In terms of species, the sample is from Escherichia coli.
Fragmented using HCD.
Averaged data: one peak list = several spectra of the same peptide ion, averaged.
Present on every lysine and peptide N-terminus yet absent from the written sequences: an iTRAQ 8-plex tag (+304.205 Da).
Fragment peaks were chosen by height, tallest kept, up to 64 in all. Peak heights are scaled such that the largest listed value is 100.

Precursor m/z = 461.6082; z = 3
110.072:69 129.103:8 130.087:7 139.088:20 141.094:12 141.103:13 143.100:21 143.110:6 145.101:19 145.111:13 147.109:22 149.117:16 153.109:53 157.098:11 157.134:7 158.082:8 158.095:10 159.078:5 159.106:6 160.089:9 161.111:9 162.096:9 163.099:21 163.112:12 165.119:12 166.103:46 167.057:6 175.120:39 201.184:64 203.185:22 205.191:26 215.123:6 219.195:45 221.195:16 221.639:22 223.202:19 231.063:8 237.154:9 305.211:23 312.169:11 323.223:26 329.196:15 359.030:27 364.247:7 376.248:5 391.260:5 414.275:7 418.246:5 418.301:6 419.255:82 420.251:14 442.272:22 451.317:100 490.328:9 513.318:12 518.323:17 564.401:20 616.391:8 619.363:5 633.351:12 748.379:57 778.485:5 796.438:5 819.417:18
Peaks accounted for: tag ion (305.21) | a1 (391.26) | b1 (419.26) | b1 isotope (420.25) | y1 (451.32) | a2 (490.33) | b2 (518.32) | y2 (564.40) | b3 (633.35) | b4 (748.38) | b5 (819.42)
Rank 1: NVDDALK
Reliability: 99%
Not ruled out: none
Modified residues: only the fixed ones; Theoretical neutral mass: 1381.8027 Da; Share of listed intensity explained: 28%; Bond coverage: 6 of 6; Protein: Acetyl-coenzyme A synthetase (acs, P27550); Location: 201-207